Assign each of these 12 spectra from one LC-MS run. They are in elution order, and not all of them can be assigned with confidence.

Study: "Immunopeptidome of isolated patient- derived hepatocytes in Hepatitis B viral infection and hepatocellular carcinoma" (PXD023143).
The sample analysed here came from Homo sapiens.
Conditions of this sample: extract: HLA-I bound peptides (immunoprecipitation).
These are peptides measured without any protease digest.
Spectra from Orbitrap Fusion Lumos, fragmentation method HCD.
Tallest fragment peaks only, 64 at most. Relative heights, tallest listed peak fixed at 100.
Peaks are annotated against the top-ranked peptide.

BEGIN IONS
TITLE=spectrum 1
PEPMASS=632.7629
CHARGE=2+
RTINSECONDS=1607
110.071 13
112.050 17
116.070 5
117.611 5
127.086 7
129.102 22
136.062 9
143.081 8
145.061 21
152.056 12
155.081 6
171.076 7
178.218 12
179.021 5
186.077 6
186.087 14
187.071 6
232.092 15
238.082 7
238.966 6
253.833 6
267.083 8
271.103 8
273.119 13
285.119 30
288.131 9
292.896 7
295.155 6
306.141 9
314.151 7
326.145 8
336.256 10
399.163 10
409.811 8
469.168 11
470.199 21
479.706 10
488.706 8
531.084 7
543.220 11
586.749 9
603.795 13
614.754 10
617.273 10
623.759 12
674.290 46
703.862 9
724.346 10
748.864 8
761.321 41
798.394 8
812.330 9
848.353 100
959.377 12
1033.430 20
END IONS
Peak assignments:
- 285.119: y2
- 470.199: y4
- 617.273: y5
- 674.290: y6
- 761.321: y7
- 848.353: y8
- 488.706: y9++
- 1033.430: y10
- 145.061: b2
- 232.092: b3
- 959.377: y9-NH3
- 479.706: y9-H2O++
- 271.103: b4-H2O
- 399.163: b5-H2O
- 623.759: precursor-H2O++
- 186.087: internal-GQ
- 273.119: internal-SGQ
- 110.071: H immonium
Best match: SGSGQSSGFGQHE
Confidence: very high
Modifications: none
Chemical formula: C50H73N17O22
Explained intensity: 56%
Backbone bonds with an ion: 9 of 12
Precursor neutral mass: 1263.511 Da

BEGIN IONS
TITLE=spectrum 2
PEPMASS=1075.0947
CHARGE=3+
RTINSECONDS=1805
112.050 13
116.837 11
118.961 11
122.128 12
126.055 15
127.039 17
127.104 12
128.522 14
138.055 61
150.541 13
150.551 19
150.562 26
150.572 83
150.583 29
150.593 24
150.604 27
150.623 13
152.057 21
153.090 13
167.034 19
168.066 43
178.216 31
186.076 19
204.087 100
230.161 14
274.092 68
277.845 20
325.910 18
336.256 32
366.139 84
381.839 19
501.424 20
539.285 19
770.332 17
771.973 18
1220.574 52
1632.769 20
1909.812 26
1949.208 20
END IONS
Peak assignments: no ion series assigned
Best match: no confident match
Precursor neutral mass: 3222.262 Da

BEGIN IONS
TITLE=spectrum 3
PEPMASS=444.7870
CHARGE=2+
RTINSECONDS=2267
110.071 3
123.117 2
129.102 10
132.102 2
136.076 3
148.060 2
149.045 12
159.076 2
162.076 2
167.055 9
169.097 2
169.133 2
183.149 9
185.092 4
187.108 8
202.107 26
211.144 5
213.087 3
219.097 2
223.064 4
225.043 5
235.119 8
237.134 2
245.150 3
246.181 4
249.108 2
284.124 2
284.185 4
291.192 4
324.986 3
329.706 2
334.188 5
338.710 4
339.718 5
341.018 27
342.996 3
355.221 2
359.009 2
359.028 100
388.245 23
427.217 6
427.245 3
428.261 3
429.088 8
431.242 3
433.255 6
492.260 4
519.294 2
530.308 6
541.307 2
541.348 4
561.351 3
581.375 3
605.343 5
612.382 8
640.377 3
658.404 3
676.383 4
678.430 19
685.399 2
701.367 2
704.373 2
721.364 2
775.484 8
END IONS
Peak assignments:
- 246.181: y2
- 581.375: y5
- 291.192: y5++
- 678.430: y6
- 339.718: y6++
- 775.484: y7
- 388.245: y7++
- 211.144: b2
- 427.245: b4-H2O
- 183.149: a2
- 110.071: H immonium
Best match: IPPHVVKV
Confidence: low
Alternatives: LPPHLALK, very low
More than one sequence is compatible with the scan.
Precursor neutral mass: 887.559 Da

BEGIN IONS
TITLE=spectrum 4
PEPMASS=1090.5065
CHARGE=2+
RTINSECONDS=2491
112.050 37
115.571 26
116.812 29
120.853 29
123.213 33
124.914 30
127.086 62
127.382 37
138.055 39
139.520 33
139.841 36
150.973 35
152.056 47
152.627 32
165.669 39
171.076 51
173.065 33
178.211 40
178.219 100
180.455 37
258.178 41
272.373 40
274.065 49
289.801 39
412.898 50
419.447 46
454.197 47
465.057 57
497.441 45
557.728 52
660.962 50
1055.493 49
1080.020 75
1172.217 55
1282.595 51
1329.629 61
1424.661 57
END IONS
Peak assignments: no ion series assigned
Best match: no reliable match
Precursor neutral mass: 2178.998 Da

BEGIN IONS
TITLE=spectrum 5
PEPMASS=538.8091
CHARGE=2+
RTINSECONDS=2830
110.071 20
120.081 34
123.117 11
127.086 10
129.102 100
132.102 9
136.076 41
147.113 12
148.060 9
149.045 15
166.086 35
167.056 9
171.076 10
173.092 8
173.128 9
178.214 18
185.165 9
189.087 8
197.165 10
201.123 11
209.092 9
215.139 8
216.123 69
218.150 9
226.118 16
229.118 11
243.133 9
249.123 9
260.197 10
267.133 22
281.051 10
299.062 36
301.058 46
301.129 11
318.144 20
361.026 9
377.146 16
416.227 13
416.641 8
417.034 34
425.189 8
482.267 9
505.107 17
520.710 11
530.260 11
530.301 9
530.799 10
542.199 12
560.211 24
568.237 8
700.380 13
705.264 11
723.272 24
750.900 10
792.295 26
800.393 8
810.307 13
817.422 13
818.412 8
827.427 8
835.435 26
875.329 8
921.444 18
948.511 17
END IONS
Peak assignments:
- 132.102: y1
- 260.197: y2
- 835.435: y7
- 948.511: y8
- 817.422: b7
- 818.412: y7-NH3
- 800.393: b7-NH3
- 530.301: precursor-NH3++
- 120.081: F immonium
- 530.799: precursor-NH3++ isotope
Best match: KLFDQANKL
Confidence: moderate
Precursor neutral mass: 1075.604 Da

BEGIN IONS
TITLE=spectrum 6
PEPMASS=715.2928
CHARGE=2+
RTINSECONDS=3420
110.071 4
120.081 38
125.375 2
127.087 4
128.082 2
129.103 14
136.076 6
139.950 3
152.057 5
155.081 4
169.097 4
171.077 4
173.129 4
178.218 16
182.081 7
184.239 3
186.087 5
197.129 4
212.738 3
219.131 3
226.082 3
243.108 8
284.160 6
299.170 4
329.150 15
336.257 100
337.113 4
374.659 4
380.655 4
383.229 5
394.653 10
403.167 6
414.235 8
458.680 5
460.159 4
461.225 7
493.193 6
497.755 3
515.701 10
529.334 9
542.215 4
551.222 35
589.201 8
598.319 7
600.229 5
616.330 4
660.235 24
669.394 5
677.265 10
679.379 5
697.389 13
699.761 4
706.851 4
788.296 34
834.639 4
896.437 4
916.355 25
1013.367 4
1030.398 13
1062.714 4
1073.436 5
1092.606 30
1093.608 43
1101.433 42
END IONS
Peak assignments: no ion series assigned
Best match: unidentified
Precursor neutral mass: 1428.571 Da

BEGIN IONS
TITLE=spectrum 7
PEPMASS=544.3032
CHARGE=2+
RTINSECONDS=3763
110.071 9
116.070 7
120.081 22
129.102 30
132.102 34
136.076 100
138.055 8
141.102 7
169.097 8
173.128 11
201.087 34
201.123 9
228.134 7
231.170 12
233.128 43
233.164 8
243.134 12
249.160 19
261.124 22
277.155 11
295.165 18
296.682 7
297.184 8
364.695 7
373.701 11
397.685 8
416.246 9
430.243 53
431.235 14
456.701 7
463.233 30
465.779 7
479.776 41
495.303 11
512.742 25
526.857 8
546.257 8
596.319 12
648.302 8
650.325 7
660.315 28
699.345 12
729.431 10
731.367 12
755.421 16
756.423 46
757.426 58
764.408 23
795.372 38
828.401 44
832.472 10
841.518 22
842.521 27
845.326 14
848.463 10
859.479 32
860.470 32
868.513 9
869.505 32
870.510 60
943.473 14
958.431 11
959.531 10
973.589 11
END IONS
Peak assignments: no ion series assigned
Best match: unidentified
Precursor neutral mass: 1086.592 Da

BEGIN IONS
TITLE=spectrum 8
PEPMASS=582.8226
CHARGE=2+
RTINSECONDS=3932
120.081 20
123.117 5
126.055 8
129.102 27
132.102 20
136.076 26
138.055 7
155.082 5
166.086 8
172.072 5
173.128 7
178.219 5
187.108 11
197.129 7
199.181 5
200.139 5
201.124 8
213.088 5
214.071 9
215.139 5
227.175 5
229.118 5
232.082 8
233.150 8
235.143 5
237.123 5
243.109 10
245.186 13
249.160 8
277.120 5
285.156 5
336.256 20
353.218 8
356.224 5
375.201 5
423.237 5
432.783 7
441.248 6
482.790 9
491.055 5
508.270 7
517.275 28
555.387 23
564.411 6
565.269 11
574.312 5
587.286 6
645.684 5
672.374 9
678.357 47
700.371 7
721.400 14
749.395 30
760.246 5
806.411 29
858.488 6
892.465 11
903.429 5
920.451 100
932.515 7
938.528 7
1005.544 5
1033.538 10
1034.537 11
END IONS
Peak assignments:
- 132.102: y1
- 245.186: y2
- 565.269: b5
- 678.357: b6
- 749.395: b7
- 375.201: b7++
- 806.411: b8
- 920.451: b9
- 1033.538: b10
- 517.275: b10++
- 227.175: y2-H2O
- 903.429: b9-NH3
- 508.270: b10-H2O++
- 721.400: a7
- 892.465: a9
- 1005.544: a10
- 574.312: precursor-NH3++
- 172.072: internal-GN
- 243.109: internal-AGN
- 285.156: internal-GNL
- 136.076: Y immonium
- 1034.537: b10 isotope
Best match: RYSTGLAGNLL
Confidence: high
Modifications: none
Chemical formula: C51H85N15O16
Explained intensity: 54%
Backbone bonds with an ion: 6 of 10
Precursor neutral mass: 1163.631 Da

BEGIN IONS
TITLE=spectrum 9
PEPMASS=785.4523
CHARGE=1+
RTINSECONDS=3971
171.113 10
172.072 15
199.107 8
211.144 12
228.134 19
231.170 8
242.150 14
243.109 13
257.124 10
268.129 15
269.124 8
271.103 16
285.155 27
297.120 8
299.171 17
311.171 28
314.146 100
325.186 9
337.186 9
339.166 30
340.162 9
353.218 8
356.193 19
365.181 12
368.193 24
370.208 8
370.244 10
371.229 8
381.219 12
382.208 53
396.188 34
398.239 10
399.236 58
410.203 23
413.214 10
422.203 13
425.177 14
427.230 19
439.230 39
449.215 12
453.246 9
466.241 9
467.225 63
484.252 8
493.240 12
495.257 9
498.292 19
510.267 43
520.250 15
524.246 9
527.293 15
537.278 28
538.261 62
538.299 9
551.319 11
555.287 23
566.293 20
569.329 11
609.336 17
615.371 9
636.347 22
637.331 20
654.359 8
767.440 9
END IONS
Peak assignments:
- 231.170: y2
- 257.124: b3
- 314.146: b4
- 427.230: b5
- 484.252: b6
- 555.287: b7
- 654.359: b8
- 297.120: b4-NH3
- 410.203: b5-NH3
- 466.241: b6-H2O
- 467.225: b6-NH3
- 537.278: b7-H2O
- 538.261: b7-NH3
- 636.347: b8-H2O
- 637.331: b8-NH3
- 399.236: a5
- 527.293: a7
- 767.440: precursor-H2O
- 228.134: internal-GIG
- 242.150: internal-IGA
- 243.109: internal-ANG
- 285.155: internal-NGI
- 299.171: internal-GIGA
- 356.193: internal-ANGI
Best match: AANGIGAVL
Confidence: high
Modifications: none
Chemical formula: C34H60N10O11
Explained intensity: 49%
Backbone bonds with an ion: 6 of 8
Precursor neutral mass: 784.445 Da

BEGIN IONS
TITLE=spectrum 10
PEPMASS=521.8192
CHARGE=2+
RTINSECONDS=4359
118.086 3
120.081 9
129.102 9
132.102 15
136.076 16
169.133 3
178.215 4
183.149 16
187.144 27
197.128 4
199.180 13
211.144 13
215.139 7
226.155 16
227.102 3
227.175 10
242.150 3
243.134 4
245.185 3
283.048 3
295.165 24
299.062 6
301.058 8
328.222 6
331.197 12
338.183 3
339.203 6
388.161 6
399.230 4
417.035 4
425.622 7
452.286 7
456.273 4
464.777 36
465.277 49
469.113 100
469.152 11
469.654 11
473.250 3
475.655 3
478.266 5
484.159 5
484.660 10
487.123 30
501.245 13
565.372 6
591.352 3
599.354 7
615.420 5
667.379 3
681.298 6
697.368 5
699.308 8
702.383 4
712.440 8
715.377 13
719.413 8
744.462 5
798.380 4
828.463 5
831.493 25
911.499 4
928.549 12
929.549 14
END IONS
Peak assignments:
- 331.197: y3
- 478.266: y4
- 591.352: y5
- 719.413: y6
- 929.549: y8
- 465.277: y8++
- 211.144: b2
- 452.286: b4
- 565.372: b5
- 712.440: b6
- 702.383: y6-NH3
- 456.273: y8-H2O++
- 183.149: a2
- 339.203: internal-PIQ
- 599.354: internal-PIQLF
- 120.081: F immonium
Best match: LPIQLFPKS
Confidence: high
Modifications: none
Chemical formula: C51H83N11O12
Explained intensity: 24%
Backbone bonds with an ion: 6 of 8
Precursor neutral mass: 1041.624 Da
Likely also present: TLYSHLPVI (2+), giving y1 132.102, b2 215.139, y3 328.222, b6 715.377, y7 828.463, b8 911.499

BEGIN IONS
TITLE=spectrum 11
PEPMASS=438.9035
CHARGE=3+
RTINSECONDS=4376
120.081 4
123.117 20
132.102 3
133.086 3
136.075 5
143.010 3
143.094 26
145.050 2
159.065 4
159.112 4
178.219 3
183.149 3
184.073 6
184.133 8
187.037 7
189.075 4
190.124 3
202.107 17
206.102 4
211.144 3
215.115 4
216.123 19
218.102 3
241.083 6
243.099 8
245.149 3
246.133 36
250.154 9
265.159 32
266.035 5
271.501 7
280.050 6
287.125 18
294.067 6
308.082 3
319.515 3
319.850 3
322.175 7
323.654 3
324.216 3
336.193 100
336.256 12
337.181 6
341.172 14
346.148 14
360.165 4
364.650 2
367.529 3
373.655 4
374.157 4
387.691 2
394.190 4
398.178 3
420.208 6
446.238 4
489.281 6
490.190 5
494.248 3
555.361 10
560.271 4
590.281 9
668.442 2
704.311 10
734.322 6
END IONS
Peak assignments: no ion series assigned
Best match: unidentified
Precursor neutral mass: 1313.689 Da

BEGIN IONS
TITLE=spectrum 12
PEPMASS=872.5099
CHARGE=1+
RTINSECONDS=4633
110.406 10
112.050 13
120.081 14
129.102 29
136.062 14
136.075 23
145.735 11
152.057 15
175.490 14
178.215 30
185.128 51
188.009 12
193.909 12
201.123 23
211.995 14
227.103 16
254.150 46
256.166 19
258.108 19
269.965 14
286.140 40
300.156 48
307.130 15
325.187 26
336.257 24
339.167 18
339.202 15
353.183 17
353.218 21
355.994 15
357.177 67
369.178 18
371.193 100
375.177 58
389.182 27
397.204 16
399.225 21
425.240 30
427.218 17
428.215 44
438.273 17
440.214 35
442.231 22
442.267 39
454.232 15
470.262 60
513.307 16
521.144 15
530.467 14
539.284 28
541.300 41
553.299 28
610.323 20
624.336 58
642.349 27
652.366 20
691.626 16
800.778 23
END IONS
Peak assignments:
- 185.128: b2
- 256.166: b3
- 371.193: b4
- 470.262: b5
- 541.300: b6
- 642.349: b7
- 353.183: b4-H2O
- 624.336: b7-H2O
- 442.267: a5
- 513.307: a6
- 286.140: internal-ADV
- 300.156: internal-LAD
- 357.177: internal-ADVA
- 399.225: internal-LADV
Best match: ALADVATVL
Confidence: high
Modifications: none
Chemical formula: C39H69N9O13
Explained intensity: 40%
Backbone bonds with an ion: 6 of 8
Precursor neutral mass: 871.503 Da